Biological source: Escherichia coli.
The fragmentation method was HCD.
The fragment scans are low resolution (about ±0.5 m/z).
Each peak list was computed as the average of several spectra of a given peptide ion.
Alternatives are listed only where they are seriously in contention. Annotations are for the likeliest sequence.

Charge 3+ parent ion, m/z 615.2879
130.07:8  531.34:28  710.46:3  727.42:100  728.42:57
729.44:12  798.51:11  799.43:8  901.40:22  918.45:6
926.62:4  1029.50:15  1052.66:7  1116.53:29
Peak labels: 531.34 y4, 727.42 y6, 798.51 y7, 926.62 y8, 918.45 b9, 710.46 y6-NH3, 901.40 b9-NH3, 1029.50 b10-NH3, 728.42 y6 M+1
Suggested sequence: LAESEASN(deam)DQAPVQMPR
Confidence: very likely, 90%
Modifications: deamidation on N8; Elemental formula: C75H122N22O30S; Bond coverage: 4 of 16; From protein: Z-ring associated protein G (zapG, P0ADW3); Protein's organism: Escherichia coli; Order taken from the database: L1-D9, P12-V13, Q14-R17